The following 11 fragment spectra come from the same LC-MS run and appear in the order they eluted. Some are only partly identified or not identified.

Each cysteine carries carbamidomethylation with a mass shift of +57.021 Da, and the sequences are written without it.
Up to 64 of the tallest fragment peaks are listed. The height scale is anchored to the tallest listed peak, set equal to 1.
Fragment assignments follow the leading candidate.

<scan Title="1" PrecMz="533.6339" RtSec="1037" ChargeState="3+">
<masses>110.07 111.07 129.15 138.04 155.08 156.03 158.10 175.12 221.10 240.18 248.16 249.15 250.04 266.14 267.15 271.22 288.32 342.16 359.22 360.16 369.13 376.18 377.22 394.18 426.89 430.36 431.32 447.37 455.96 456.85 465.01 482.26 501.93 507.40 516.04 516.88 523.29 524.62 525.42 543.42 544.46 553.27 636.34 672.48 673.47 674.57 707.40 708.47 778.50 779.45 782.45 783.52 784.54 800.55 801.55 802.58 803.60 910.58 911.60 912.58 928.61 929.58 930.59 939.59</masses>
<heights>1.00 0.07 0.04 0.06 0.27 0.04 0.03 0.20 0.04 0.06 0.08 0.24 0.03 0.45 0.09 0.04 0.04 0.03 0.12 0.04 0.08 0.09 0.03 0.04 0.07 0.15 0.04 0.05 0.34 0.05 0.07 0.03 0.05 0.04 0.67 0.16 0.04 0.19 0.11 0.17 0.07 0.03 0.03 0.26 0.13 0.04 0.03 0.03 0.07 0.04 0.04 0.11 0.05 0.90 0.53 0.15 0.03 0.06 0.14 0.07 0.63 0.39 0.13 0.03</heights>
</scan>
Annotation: no assignments
Likeliest peptide: no peptide assigned

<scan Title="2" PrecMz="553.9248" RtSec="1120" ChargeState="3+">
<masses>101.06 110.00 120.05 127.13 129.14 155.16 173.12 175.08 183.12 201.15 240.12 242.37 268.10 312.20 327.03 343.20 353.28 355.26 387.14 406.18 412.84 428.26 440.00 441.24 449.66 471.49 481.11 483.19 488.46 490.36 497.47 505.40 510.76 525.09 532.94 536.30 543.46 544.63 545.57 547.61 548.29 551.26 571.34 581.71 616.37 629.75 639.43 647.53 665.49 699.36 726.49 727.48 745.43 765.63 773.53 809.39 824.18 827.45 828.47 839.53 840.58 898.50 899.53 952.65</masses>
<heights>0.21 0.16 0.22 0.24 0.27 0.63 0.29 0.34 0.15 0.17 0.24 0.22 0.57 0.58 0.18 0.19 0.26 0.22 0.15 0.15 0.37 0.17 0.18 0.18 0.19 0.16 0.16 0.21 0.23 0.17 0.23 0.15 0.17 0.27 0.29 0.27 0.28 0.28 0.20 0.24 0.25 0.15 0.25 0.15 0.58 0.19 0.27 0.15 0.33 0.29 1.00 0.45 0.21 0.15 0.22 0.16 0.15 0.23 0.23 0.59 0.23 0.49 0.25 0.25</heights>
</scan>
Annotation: no assignments
Likeliest peptide: unknown

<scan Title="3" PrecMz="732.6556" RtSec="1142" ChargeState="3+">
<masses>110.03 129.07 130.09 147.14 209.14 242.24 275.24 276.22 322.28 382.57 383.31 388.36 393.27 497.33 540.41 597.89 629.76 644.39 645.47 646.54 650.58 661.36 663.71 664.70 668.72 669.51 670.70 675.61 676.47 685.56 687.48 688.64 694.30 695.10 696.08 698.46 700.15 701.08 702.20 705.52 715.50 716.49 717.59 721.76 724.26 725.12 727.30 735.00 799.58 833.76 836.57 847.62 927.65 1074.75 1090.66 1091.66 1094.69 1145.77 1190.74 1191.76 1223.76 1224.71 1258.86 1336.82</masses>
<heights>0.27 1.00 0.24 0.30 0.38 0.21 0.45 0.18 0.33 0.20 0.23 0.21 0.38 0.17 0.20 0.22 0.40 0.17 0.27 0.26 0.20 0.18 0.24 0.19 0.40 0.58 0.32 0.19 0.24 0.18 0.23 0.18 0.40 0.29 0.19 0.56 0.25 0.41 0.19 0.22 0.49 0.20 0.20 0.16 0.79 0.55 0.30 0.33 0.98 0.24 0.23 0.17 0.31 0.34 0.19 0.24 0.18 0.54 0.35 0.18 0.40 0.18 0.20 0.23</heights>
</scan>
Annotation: no assignments
Likeliest peptide: not identified

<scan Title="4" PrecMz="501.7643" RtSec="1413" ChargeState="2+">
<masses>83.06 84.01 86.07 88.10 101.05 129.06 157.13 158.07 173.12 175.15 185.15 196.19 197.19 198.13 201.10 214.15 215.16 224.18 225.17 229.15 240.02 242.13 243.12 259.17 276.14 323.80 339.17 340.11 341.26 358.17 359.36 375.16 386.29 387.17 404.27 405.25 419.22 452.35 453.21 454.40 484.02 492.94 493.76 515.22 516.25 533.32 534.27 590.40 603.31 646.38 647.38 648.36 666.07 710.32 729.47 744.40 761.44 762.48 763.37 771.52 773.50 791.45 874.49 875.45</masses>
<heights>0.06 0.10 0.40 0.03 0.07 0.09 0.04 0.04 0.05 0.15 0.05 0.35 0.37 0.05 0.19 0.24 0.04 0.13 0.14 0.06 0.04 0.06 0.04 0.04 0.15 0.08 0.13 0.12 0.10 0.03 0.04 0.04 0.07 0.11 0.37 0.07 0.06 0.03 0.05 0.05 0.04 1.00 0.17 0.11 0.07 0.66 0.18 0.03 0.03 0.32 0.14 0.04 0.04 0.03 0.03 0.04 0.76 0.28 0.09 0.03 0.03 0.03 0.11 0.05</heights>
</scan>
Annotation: Imm-L/I at 86.07; a_1 at 101.05; y_1-H2O at 157.13; y_1-NH3 at 158.07; y_1 at 175.15; a_2 at 214.15; b_2-H2O at 224.18; b_2-NH3 at 225.17; b_2 at 242.13; y_2-NH3 at 259.17; y_2 at 276.14; y_5²⁺ at 323.80; b_3-H2O at 339.17; y_3-H2O at 386.29; y_3-NH3 at 387.17; y_3 at 404.27; y_3 M+1 at 405.25; b_4-H2O at 452.35; b_4-NH3 at 453.21; parent-H2O²⁺ at 492.94; y_4-H2O at 515.22; y_4 at 533.32; y_4 M+1 at 534.27; y_5 at 646.38; y_5 M+1 at 647.38; b_6-NH3 at 710.32; y_6-NH3 at 744.40; y_6 at 761.44; y_6 M+1 at 762.48; y_7 at 874.49; y_7 M+1 at 875.45
Likeliest peptide: QLDLEQTR, probability 99%
Protein match: Kinesin motor domain-containing protein (TGME49_267370, S8EYX5)
Taxon: Toxoplasma gondii

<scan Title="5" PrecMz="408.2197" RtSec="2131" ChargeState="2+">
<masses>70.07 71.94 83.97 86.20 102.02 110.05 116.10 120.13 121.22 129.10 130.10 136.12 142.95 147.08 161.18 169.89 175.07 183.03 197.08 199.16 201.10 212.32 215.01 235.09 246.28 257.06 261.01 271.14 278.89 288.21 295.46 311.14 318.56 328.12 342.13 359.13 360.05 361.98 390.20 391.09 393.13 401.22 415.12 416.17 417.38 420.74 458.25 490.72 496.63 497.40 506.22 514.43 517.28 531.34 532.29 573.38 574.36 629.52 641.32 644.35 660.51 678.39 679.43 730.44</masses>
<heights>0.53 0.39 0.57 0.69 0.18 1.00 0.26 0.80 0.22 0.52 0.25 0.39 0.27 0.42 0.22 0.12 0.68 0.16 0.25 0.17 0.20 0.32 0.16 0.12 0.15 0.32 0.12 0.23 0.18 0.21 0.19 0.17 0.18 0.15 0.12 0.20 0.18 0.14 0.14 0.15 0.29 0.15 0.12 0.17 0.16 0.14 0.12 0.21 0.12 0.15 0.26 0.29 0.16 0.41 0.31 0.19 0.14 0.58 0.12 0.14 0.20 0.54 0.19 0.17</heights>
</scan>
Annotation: no assignments
Likeliest peptide: no reliable match

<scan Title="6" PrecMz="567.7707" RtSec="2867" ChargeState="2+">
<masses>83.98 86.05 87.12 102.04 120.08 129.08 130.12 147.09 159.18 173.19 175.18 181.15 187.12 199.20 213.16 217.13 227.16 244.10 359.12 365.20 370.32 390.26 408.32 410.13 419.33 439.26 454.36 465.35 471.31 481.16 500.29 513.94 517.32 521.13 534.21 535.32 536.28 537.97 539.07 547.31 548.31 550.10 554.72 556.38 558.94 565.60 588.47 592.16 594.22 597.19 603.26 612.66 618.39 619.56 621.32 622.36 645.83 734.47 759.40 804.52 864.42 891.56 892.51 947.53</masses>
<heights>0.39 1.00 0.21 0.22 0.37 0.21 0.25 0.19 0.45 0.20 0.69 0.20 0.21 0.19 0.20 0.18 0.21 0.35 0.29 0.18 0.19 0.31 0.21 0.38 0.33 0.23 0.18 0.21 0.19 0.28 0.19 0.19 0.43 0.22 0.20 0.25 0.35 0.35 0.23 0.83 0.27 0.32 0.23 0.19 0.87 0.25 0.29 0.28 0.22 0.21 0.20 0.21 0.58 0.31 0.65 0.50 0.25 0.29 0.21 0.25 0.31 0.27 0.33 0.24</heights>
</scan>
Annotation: a_1 at 102.04; Imm-F at 120.08; Imm-W at 159.18; y_1 at 175.18; b_2-NH3 at 227.16; b_2 at 244.10; b_4-NH3 at 500.29; b_4 at 517.32; y_4 at 547.31; y_4 M+1 at 548.31; parent-H2O²⁺ at 558.94; y_5 at 618.39; y_5 M+1 at 619.56; y_6 at 804.52; y_7 at 891.56
Likeliest peptide: ENSWAPFQR, probability 65%

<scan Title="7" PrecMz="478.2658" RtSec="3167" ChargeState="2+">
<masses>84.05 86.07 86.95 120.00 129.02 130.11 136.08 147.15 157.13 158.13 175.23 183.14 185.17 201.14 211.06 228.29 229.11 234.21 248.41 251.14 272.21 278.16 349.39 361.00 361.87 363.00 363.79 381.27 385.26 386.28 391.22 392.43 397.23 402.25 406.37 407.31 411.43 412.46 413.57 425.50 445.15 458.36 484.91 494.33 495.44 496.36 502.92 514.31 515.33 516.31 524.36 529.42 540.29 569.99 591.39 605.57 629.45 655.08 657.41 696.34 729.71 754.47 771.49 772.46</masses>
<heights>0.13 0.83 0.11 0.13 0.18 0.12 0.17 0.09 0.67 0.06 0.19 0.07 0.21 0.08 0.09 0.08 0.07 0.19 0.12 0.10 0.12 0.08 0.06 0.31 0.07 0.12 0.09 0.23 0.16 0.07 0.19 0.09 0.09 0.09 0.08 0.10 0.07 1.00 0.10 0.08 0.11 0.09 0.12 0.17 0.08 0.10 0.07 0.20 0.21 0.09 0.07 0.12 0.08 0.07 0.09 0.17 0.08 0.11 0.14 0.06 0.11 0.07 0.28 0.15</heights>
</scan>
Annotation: Imm-L/I at 86.07; Imm-F at 120.00; Imm-Y at 136.08; y_1 at 147.15; a_2 at 157.13; b_2 at 185.17; y_2 at 234.21; y_3 at 381.27; y_4 at 494.33; y_5 at 657.41; y_6-NH3 at 754.47; y_6 at 771.49; y_6 M+1 at 772.46
Likeliest peptide: ALNYLFSK, probability 95%
Protein match: Kinesin motor domain-containing protein (TGME49_319710, S8FCV8)
Taxon: Toxoplasma gondii

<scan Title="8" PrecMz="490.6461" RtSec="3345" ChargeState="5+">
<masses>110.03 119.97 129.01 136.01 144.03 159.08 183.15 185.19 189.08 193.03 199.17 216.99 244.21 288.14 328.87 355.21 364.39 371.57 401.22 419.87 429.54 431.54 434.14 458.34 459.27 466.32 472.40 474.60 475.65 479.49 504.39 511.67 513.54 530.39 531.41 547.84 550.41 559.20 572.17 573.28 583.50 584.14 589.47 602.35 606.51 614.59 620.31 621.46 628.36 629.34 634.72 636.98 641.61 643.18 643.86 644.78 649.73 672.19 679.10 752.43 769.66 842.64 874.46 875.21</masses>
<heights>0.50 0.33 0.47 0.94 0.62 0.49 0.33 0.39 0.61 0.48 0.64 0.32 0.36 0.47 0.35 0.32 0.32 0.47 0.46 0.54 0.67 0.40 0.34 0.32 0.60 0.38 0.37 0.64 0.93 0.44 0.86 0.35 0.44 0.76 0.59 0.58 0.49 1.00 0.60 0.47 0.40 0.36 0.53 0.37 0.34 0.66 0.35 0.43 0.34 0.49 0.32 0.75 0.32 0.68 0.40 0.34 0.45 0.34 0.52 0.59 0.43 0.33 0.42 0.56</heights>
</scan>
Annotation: Imm-H at 110.03; Imm-Y at 136.01; a_2 at 189.08; b_2 at 216.99; y_2 at 288.14; y_3 at 401.22; y_4 at 530.39; y_12²⁺ at 769.66; y_14²⁺ at 874.46
Likeliest peptide: DTGYHQPLHDYRDHALELLR, probability 75%

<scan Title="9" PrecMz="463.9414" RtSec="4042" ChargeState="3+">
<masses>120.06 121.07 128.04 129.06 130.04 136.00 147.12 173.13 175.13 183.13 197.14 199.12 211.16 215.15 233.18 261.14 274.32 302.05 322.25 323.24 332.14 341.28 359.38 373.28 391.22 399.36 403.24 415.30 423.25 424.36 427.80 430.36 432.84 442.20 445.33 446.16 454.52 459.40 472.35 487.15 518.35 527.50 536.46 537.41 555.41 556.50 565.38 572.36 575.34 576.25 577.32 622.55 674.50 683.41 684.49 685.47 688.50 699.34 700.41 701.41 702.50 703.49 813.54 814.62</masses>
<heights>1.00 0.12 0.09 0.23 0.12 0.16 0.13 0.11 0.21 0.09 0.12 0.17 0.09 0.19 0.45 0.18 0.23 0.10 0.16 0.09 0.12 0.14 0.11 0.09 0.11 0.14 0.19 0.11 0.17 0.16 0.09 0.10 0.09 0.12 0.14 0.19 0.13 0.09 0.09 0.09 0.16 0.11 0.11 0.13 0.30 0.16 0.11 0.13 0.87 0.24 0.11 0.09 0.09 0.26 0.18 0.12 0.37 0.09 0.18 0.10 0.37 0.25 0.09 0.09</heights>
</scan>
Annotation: Imm-F at 120.06; y_1 at 175.13; y_2 at 274.32; b_3 at 341.28; y_3 at 403.24; y_4 at 518.35; b_5-H2O at 537.41; b_5 at 555.41; y_5 at 575.34; y_5 M+1 at 576.25; y_6 at 688.50; b_6 at 702.50
Likeliest peptide: KLVTLFLGDEVR, probability 99%
Protein match: Transmembrane protein (TGME49_269690, S8F4H5)
Taxon: Toxoplasma gondii

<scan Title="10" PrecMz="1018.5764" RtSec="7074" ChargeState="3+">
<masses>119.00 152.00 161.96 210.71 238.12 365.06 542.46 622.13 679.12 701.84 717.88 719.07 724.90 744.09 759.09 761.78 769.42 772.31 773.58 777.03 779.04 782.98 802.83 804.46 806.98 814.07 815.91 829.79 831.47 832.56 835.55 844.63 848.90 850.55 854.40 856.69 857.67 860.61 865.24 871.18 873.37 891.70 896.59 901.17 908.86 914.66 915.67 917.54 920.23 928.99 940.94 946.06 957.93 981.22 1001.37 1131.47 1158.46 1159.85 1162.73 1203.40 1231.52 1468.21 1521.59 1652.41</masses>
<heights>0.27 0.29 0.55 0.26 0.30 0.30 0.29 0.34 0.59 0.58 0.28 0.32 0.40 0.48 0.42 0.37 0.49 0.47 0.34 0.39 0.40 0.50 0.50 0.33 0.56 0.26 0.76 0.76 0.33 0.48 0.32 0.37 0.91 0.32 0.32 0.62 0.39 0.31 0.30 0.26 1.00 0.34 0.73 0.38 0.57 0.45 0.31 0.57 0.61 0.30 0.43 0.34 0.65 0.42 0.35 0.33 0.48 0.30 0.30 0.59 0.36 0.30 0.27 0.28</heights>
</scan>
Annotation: no assignments
Likeliest peptide: no peptide assigned

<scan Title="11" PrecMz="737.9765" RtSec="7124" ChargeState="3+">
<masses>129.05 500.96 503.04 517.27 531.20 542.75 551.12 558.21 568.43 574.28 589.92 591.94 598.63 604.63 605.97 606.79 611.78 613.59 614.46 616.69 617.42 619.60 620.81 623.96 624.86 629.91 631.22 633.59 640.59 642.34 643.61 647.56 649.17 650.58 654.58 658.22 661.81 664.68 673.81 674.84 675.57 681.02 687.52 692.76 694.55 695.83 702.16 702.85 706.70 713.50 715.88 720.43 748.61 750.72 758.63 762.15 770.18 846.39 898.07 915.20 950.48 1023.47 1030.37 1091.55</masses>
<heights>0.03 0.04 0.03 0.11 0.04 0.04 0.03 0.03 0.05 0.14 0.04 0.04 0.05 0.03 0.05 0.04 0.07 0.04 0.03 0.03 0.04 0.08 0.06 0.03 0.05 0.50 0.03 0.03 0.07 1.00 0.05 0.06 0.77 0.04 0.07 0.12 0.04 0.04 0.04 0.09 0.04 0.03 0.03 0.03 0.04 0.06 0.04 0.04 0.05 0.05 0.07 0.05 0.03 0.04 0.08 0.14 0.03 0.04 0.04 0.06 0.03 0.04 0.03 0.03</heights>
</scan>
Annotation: no assignments
Likeliest peptide: no reliable match

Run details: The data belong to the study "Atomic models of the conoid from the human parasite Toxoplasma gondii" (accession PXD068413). Species: Toxoplasma gondii. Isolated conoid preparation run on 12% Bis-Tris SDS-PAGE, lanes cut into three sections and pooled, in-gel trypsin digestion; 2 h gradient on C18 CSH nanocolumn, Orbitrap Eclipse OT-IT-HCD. The peptides come from proteins digested with trypsin. Run on Orbitrap Eclipse. The fragment scans are low resolution (about ±0.5 m/z).